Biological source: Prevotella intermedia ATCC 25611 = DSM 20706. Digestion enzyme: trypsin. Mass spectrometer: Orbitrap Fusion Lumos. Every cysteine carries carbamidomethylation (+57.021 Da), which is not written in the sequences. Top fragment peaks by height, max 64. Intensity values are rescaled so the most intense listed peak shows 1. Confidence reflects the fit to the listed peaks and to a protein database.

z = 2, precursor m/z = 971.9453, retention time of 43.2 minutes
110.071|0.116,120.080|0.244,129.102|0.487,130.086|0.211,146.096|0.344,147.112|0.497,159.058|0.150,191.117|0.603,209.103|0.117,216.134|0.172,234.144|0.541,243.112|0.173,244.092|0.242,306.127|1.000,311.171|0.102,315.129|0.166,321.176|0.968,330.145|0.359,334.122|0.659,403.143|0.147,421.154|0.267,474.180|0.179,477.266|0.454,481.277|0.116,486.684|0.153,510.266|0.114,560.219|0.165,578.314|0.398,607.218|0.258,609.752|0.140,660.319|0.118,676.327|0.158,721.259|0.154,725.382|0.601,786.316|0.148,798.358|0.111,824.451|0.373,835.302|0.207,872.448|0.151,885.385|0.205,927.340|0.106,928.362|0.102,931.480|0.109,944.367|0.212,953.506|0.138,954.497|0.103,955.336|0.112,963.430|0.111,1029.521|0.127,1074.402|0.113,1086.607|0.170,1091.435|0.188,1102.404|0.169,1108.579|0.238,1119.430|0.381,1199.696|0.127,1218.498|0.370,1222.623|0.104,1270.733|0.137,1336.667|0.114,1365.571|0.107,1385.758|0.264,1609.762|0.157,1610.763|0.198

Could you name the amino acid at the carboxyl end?
Residue: lysine (K).

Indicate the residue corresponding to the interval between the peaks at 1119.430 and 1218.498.
The residue mass of valine (V) is 99.068, which matches the gap of 99.068.

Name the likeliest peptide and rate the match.
  (+26.02)-FCSADNNHFVFTGVSSK [probable]

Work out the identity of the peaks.
306.127 a2, 321.176 y3, 334.122 b2, 725.382 y7, 234.144 y2, 147.112 y1, 129.102 y1-18, 477.266 y5, 578.314 y6, 1119.430 b9, 824.451 y8, 1218.498 b10, 146.096 a1, 421.154 b3, 607.218 b5, 120.080 Imm-F, 1108.579 y10, 130.086 y1-17, 835.302 b7, 1610.763 y15 isotope, 1091.435 a9, 474.180 b4-18, 216.134 y2-18, 1102.404 b9-17, 560.219 b9^2+, 1609.762 y15, 721.259 b6, 486.684 b8^2+, 403.143 b3-18, 609.752 b10^2+, 953.506 y9-18, 660.319 y12-17^2+, 110.071 Imm-H, 1336.667 y12, 955.336 b8-17, 963.430 prec-17^2+, 1365.571 b11, 1222.623 y11, 954.497 y9-17

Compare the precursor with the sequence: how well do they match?
Using the theoretical m/z of 971.9412, one obtains an error of +4.2 ppm.

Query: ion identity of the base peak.
m/z 306.127: a2, the first 2 residues (FC), charge 1+, minus CO.